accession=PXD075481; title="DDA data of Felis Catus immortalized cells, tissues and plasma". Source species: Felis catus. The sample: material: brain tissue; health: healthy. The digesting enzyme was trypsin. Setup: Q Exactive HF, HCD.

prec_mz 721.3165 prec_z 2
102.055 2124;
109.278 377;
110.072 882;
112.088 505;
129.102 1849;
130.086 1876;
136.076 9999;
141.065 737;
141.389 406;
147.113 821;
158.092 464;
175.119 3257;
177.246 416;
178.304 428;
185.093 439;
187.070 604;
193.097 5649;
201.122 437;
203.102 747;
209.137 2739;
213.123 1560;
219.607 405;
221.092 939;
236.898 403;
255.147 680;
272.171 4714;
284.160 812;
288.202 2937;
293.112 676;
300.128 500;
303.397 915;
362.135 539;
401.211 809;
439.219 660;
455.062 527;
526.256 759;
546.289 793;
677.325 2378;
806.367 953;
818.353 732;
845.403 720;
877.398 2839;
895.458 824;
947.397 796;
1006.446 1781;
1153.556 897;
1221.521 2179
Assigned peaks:
136.08 → imm. Y
193.10 → a2
272.17 → y2
175.12 → y1
877.40 → y7
677.33 → y5
102.06 → imm. E
1006.45 → y8
806.37 → y6
221.09 → b2
401.21 → y3
255.15 → y2-NH3
112.09 → imm. R-NH3
158.09 → y1-NH3
Candidates, best first:
1. GYGGTEAEFEEPR: near certain, 99%
Modified residues: none; Formula: C62H88N16O24; Explained intensity: 55%; Protein: LDL receptor related protein associated protein 1 (LRPAP1, A0ABI7ZB08); Position in protein: 400-412; Taxon: Felis catus; Order taken from the database: G1-Y2, G3-T5, F9-E10